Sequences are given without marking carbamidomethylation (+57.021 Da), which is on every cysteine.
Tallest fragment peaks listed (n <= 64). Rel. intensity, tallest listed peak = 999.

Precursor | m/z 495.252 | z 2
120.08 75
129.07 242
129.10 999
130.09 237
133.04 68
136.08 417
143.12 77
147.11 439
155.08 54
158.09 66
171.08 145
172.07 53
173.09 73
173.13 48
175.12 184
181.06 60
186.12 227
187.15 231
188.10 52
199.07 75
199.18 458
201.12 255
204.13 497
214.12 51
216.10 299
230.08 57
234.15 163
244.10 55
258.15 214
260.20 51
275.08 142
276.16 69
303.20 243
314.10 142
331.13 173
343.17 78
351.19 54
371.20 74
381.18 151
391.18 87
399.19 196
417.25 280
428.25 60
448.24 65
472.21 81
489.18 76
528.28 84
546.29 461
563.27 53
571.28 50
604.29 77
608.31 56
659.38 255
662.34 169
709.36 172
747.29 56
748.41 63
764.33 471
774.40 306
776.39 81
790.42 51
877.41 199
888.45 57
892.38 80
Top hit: TNDLENVGK [0.99]
PTMs: none
Molecular formula: C40H68N12O17
Calculated mass: 988.4825 Da
Matched intensity: 46%
Order taken from the database: none
Peaks accounted for:
- 147.11: y1 +K
- 204.13: y2 +G
- 303.20: y3 +V
- 417.25: y4 +N
- 546.29: y5 +E
- 659.38: y6 +L
- 774.40: y7 +D
- 888.45: y8 +N
- 216.10: b2 +TN
- 331.13: b3 +D
- 129.10: y1-18
- 130.09: y1-17
- 186.12: y2-18
- 528.28: y5-18
- 199.07: b2-17
- 314.10: b3-17
- 188.10: a2
- 343.17: NDL internal

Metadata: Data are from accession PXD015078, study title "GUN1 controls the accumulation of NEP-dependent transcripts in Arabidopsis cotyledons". Taxonomy: Arabidopsis thaliana. Sample details: strain: Col-0; genotype: wild type; material: seedlings (cotyledons); treatment: none (no lincomycin); time: 6 days after sowing; extract: soluble protein fraction. The proteins underwent trypsin digestion. The data come from Q Exactive.